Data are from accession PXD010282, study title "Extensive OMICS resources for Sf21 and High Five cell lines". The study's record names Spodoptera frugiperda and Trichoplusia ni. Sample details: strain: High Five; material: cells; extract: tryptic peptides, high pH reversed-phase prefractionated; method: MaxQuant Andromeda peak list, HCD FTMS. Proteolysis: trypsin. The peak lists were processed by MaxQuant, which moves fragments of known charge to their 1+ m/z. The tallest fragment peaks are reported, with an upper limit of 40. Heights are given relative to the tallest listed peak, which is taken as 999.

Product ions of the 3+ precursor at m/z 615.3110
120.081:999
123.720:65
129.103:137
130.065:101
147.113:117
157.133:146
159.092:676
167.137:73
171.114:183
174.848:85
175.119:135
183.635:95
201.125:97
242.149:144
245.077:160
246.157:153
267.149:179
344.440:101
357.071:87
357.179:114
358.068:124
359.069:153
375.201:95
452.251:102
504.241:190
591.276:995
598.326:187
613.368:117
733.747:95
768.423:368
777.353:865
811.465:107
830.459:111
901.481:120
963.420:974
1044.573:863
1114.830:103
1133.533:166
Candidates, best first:
1) VAALNELGLGEWSEEAR, confident
Precursor mass error: -0.0 ppm | Share of listed intensity explained: 56% | Cleavages seen: 12 of 16 | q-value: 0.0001 | Order not shown by the fragments: V1-A2, L4-E6, G10-E11
Fragment annotation:
120.081:999 "unknown"
123.720:65 "unknown"
129.103:137 "unknown"
130.065:101 "unknown"
147.113:117 "unknown"
157.133:146 "unknown"
159.092:676 "immonium W"
167.137:73 "unknown"
171.114:183 "b2"
174.848:85 "unknown"
175.119:135 "y1"
183.635:95 "unknown"
201.125:97 "unknown"
242.149:144 "b3"
245.077:160 "unknown"
246.157:153 "y2"
267.149:179 "unknown"
344.440:101 "unknown"
357.071:87 "unknown"
357.179:114 "int. LNE"
358.068:124 "unknown"
359.069:153 "unknown"
375.201:95 "y3"
452.251:102 "b5-NH3"
504.241:190 "y4"
591.276:995 "y5"
598.326:187 "b6"
613.368:117 "unknown"
733.747:95 "unknown"
768.423:368 "b8"
777.353:865 "y6"
811.465:107 "unknown"
830.459:111 "unknown"
901.481:120 "unknown"
963.420:974 "y8"
1044.573:863 "unknown"
1114.830:103 "unknown"
1133.533:166 "y10"